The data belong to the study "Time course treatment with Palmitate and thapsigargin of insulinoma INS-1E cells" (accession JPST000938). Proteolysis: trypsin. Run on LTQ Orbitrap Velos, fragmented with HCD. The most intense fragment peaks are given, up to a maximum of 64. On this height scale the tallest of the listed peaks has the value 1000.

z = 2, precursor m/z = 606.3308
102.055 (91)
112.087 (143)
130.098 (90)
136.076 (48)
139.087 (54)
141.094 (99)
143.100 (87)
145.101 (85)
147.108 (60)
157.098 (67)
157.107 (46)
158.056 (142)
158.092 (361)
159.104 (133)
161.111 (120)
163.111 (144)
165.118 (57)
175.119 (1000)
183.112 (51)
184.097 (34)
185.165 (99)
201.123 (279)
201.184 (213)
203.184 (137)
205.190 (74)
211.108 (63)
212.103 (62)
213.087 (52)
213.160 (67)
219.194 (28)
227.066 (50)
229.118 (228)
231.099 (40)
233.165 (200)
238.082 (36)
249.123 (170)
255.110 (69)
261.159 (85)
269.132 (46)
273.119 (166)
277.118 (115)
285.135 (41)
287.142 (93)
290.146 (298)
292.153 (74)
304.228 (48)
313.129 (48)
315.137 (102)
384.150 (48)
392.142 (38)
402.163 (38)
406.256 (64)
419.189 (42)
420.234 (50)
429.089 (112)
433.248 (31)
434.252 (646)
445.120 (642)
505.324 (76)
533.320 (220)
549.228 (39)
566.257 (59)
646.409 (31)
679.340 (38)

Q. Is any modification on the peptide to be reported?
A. Yes (an iTRAQ 8-plex tag on the N-terminus).

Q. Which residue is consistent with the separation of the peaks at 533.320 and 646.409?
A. The interval measures 113.089 and matches leucine or isoleucine (L/I), residue mass 113.084.

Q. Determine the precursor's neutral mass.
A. From (m/z − 1.00728) × 2 we get 1210.647 Da.

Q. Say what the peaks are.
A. 102.055 imm E; 112.087 imm R-NH3; 157.107 y1-H2O; 158.092 y1-NH3; 175.119 y1; 273.119 y2-NH3; 290.146 y2; 392.142 internal FED; 402.163 y3-NH3; 406.256 a1; 419.189 y3; 434.252 b1; 505.324 a2; 533.320 b2; 549.228 y4-NH3; 566.257 y4; 646.409 b3; 679.340 y5

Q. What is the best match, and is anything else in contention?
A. [iTRAQ8plex]-EVLFEDR
Conf.: 0.99

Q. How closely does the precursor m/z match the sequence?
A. The calculated m/z equals 606.3323; accordingly, the error equals -2.5 ppm.

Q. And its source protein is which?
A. Round spermatid basic protein 1 (Rsbn1, D4A1U7, Rattus norvegicus), residues 572 to 578.